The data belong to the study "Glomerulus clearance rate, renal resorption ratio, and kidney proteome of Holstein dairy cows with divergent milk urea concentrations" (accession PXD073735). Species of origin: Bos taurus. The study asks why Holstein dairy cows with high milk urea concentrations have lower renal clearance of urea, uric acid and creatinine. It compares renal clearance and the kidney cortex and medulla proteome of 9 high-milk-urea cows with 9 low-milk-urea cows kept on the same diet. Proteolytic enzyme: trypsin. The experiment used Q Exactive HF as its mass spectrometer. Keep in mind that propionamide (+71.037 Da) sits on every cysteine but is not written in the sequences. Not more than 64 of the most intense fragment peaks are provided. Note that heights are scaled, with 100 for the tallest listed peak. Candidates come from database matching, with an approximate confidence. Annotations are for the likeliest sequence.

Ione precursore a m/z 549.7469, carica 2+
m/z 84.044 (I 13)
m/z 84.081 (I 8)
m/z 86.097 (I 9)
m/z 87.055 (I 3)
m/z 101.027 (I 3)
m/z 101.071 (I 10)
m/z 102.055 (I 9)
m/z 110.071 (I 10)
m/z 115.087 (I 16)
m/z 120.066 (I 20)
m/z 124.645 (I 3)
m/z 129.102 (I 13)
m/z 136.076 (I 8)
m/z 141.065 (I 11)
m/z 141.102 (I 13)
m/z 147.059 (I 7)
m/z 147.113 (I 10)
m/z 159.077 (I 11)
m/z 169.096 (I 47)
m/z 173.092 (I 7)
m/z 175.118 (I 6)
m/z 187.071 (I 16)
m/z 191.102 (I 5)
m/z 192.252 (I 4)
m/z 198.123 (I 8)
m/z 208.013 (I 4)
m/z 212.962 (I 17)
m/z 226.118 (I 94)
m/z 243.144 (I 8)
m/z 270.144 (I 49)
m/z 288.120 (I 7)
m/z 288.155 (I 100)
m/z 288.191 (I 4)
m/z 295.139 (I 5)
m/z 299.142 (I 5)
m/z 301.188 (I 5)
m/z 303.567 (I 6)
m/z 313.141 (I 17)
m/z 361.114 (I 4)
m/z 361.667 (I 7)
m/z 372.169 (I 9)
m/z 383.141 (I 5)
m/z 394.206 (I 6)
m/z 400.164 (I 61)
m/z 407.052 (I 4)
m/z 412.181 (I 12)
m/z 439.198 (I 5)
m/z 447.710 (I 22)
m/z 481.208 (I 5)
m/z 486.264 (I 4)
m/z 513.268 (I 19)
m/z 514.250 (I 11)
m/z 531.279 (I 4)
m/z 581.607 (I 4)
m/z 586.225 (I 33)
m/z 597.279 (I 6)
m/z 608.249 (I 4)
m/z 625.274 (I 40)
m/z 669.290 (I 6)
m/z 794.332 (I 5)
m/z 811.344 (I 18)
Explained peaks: 120.066 [y1], 191.102 [y2], 288.155 [y3], 513.268 [y5], 187.071 [b2], 412.181 [b4], 586.225 [b5], 811.344 [b7], 102.055 [y1-H2O], 173.092 [y2-H2O], 270.144 [y3-H2O], 669.290 [y6-H2O], 159.077 [a2], 394.206 [internal PQPA], 400.164 [internal PQC], 625.274 [internal PQCPQ], 84.044 [Imm-Q-NH3], 101.071 [Imm-Q]
Top candidate: ADPQCPQPAT
ID confidence: high
Mods: only the fixed ones
Elemental formula: C45H71N13O17S
Intensity explained: 49%
Termini: one end was not made by the enzyme
Stretches of unproven order: A1-D2, P3-Q4, P6-Q7